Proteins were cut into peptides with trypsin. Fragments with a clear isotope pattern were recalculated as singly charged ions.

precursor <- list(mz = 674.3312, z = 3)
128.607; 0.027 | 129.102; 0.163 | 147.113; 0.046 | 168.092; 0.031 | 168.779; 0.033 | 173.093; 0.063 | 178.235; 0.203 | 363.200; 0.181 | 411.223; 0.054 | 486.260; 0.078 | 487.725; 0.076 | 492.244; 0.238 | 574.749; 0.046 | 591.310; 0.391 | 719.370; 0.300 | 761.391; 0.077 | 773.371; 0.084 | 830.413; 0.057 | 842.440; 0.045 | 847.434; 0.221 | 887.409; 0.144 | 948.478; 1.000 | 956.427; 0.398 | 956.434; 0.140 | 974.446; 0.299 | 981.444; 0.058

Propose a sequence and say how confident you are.
KLDESAENSVTQQVESTR [confident]

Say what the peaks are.
mz,ion
363.200,y3
486.260,b4
487.725,b9++
492.244,y4
591.310,y5
719.370,y6
773.371,b7
830.413,y7-NH3
847.434,y7
887.409,b8
948.478,y8
956.434,b9-H2O
974.446,b9

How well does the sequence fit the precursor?
The calculated m/z is 674.3309, so the error is +0.4 ppm.